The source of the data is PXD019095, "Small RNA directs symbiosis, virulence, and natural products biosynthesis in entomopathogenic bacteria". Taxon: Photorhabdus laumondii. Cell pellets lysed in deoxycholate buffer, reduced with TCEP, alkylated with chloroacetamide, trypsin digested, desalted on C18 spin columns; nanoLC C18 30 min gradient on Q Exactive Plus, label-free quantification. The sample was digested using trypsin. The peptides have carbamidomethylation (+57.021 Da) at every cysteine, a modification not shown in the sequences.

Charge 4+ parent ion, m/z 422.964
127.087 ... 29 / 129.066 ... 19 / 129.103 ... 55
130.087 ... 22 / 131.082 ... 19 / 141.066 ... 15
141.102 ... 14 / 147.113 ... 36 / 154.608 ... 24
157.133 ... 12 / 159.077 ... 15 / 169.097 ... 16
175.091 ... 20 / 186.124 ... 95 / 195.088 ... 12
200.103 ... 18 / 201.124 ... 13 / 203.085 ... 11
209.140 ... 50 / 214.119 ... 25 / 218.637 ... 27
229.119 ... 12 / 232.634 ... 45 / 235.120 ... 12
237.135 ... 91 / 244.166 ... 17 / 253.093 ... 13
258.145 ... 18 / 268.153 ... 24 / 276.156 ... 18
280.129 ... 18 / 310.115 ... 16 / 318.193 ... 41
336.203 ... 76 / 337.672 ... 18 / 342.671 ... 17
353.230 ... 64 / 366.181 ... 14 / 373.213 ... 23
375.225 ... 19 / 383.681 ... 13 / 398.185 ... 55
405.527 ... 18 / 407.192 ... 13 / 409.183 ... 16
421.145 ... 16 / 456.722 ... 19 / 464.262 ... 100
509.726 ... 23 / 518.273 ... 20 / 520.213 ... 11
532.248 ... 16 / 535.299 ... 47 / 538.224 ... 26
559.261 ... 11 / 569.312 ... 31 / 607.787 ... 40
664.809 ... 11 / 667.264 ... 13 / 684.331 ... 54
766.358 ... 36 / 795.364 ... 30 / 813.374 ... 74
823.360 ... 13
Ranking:
1. HVVQAQNVEDGHVEK (very strong)
Chemical formula: C71H113N23O25
Theoretical neutral mass: 1687.8278 Da
Intensity explained: 63%
Bonds covered: 10 of 14
Protein's organism: Photorhabdus laumondii
Observed mass: 1687.827 Da
Stretches of unproven order: H1-V2, Q6-N7, D10-H12
Peak annotations:
127.087 ... 29 "n/a" / 129.066 ... 19 "n/a" / 129.103 ... 55 "y1-H2O"
130.087 ... 22 "y1-NH3" / 131.082 ... 19 "n/a" / 141.066 ... 15 "n/a"
141.102 ... 14 "n/a" / 147.113 ... 36 "y1" / 154.608 ... 24 "n/a"
157.133 ... 12 "n/a" / 159.077 ... 15 "n/a" / 169.097 ... 16 "n/a"
175.091 ... 20 "n/a" / 186.124 ... 95 "internal NV-CO" / 195.088 ... 12 "internal GH"
200.103 ... 18 "internal QA" / 201.124 ... 13 "internal VE-CO" / 203.085 ... 11 "n/a"
209.140 ... 50 "a2" / 214.119 ... 25 "internal NV" / 218.637 ... 27 "n/a"
229.119 ... 12 "internal VE" / 232.634 ... 45 "b4^2" / 235.120 ... 12 "n/a"
237.135 ... 91 "b2" / 244.166 ... 17 "n/a" / 253.093 ... 13 "n/a"
258.145 ... 18 "y2-H2O" / 268.153 ... 24 "b5^2" / 276.156 ... 18 "y2"
280.129 ... 18 "n/a" / 310.115 ... 16 "internal DGH" / 318.193 ... 41 "b3-H2O"
336.203 ... 76 "b3" / 337.672 ... 18 "n/a" / 342.671 ... 17 "y6^2"
353.230 ... 64 "n/a" / 366.181 ... 14 "internal HVE" / 373.213 ... 23 "n/a"
375.225 ... 19 "y3" / 383.681 ... 13 "n/a" / 398.185 ... 55 "y7-H2O^2"
405.527 ... 18 "n/a" / 407.192 ... 13 "y7^2" / 409.183 ... 16 "internal DGHV"
421.145 ... 16 "n/a" / 456.722 ... 19 "y8^2" / 464.262 ... 100 "b4"
509.726 ... 23 "n/a" / 518.273 ... 20 "b5-NH3" / 520.213 ... 11 "n/a"
532.248 ... 16 "n/a" / 535.299 ... 47 "b5" / 538.224 ... 26 "n/a"
559.261 ... 11 "n/a" / 569.312 ... 31 "n/a" / 607.787 ... 40 "n/a"
664.809 ... 11 "n/a" / 667.264 ... 13 "n/a" / 684.331 ... 54 "y6"
766.358 ... 36 "n/a" / 795.364 ... 30 "y7-H2O" / 813.374 ... 74 "y7"
823.360 ... 13 "n/a"